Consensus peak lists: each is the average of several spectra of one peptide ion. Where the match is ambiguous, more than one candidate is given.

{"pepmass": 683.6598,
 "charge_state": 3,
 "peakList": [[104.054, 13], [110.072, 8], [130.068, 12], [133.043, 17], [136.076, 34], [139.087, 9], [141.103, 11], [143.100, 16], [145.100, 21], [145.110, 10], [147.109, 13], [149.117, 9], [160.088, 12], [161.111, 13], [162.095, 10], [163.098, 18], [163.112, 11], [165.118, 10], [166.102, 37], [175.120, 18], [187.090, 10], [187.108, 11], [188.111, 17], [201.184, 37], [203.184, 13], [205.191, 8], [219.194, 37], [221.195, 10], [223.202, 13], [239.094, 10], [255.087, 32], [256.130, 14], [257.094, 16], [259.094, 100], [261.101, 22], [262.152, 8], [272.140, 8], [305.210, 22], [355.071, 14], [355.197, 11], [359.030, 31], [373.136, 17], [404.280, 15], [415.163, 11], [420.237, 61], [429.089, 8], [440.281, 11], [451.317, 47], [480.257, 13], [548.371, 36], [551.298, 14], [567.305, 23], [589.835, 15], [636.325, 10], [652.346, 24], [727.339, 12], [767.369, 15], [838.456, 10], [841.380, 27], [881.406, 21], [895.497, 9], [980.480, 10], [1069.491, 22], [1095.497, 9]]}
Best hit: [iTRAQ8plex]-DFC[Carbamidomethyl]NLDVNDTAAFSR
Estimated probability: 0.99
Modifications: an iTRAQ 8-plex tag on the N-terminus and carbamidomethylation on C3; Formula: C80[13C]7H133N24[15N]O30S; Share of listed intensity explained: 27%; Bonds covered: 13 of 14; Stretches of unproven order: A12-F13
Interpreted peaks:
ion	m/z
imm(C(cam))	133.043
y1	175.120
y2	262.152
intact tag	305.210
b1	420.237
y4	480.257
y5	551.298
b2	567.305
y6	652.346
b3	727.339
y7	767.369
b4	841.380
y8	881.406
y9	980.480
b6	1069.491
y10	1095.497

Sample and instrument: The material is from Escherichia coli. The data were collected using HCD fragmentation.